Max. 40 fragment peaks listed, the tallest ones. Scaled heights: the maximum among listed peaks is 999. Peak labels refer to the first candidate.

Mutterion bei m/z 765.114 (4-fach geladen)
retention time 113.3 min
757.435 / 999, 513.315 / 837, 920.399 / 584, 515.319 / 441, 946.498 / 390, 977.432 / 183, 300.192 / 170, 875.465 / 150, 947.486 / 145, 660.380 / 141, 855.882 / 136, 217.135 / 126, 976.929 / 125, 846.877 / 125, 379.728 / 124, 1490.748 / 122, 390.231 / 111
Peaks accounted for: y(5) 513.315 | y(6) +F 660.380 | y(7) +P 757.435 | b(14)²⁺ 855.882 | b(15)²⁺ +E 920.399 | b(16)²⁺ +L 976.929 | b(14)-H2O²⁺ 846.877 | b(16)²⁺+i 977.432
Best hit: NDKEHAVQHEEEYTELFSNPFPAAVR
Conf.: uncertain, 60%
Alternative assignments: none close
Observed mass: 3056.427 Da

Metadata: The sample comes from Caenorhabditis elegans. Recorded for this sample: material: whole animals, neuronal proteins labelled by TurboID; genotype: pan-neuronal pkc-1(A160E) gain of function; pan-neuronal TurboID; time: young adult; extract: streptavidin-enriched proteins, total peptides. Proteins were digested with trypsin. Note that the data were acquired on Q Exactive HF with HCD fragmentation.